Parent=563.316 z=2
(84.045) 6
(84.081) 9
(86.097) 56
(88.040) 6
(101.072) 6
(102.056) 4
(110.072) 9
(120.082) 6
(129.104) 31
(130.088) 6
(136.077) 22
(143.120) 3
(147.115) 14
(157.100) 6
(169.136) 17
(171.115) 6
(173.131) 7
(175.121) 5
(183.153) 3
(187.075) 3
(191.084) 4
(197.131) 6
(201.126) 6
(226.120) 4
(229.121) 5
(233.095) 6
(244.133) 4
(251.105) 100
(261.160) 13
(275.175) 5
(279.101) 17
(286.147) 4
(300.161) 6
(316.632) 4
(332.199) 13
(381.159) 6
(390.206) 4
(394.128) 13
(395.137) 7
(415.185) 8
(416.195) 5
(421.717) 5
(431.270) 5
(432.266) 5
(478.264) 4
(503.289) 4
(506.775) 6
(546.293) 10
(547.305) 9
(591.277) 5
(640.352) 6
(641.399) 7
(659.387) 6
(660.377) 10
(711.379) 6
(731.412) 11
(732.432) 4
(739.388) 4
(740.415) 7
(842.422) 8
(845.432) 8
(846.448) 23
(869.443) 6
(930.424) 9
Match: IGIMAHIDAGK 0.99
Modifications: none | Formula: C49H84N14O14S | Calculated mass: 1124.6012 Da | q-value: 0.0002 | Protein's organism: Homo sapiens | Observed mass: 1124.617 Da | Termini: one end was not made by the enzyme
Fragment matches: 147.115 -> y1, 275.175 -> y3, 390.206 -> y4, 503.289 -> y5, 640.352 -> y6, 711.379 -> y7, 842.422 -> y8, 421.717 -> y8^2, 478.264 -> y9^2, 506.775 -> y10^2, 171.115 -> b2, 129.104 -> y1-H2O, 130.088 -> y1-NH3, 143.120 -> a2, 300.161 -> internal IDA, 84.081 -> immonium K-NH3, 86.097 -> immonium L/I, 88.040 -> immonium D, 110.072 -> immonium H

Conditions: Sample organism: Homo sapiens. Urea lysis, FASP trypsin digestion; nanoLC (EASY nLC 1200, 30 cm C18, 150 min gradient) on Q Exactive HF-X, data-dependent acquisition, HCD top 60. Sample conditions: strain: HK-2; material: cells. Peptides were generated by digestion with trypsin. The peptide ions were fragmented by HCD.